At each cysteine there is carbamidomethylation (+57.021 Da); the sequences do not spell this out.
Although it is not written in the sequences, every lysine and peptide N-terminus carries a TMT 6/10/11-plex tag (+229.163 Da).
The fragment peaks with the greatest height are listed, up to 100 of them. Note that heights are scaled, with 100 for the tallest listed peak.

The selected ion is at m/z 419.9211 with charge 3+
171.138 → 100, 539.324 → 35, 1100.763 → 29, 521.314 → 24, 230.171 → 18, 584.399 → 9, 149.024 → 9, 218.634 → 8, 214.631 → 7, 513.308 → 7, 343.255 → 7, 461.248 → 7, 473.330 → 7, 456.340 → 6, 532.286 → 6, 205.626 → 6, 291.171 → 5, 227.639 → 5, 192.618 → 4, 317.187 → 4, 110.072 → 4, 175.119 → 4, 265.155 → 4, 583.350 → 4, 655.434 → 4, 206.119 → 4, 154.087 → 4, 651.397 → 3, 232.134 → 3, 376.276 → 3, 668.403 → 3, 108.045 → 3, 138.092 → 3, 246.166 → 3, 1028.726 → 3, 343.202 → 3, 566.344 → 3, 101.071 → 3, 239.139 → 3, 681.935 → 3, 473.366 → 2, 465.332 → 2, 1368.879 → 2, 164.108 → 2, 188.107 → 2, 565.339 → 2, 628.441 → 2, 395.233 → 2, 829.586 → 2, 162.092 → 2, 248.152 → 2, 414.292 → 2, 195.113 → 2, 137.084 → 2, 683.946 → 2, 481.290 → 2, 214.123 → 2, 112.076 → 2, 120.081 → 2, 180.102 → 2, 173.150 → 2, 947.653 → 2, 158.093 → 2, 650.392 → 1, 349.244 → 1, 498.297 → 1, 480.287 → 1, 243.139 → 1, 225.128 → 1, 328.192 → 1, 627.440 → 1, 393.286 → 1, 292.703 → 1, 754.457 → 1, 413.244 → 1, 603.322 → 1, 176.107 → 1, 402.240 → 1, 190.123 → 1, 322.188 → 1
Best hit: LLQAAAGASAR [high]
Precursor error: +0.9 ppm
Explained intensity: 16%
Organism: Homo sapiens
Observed mass: 1256.741 Da
Order taken from the database: G7-A10
Annotation: {"y1": 175.119, "y5": 461.248, "y6": 532.286, "y7": 603.322, "b1": 343.255, "b2": 456.340, "b3": 584.399, "b4": 655.434, "y1-NH3": 158.093, "a4": 627.440, "imm. Q": 101.071, "whole tag": 230.171}

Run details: Sample source (organism): Homo sapiens. Sample conditions: strain: iPSC line with NKX2-1 GFP and SFTPC tdTomato reporters; material: iPSC-derived alveolar epithelial type 2 cells; genotype: doxycycline-inducible KRAS G12D in AAVS1; extract: whole proteome; tmt mix: doxycycline vs vehicle. The proteins were cleaved with trypsin. The mass spectrometer used for acquisition was Q Exactive HF-X. The software merged each recognised isotope cluster into one peak at charge 1.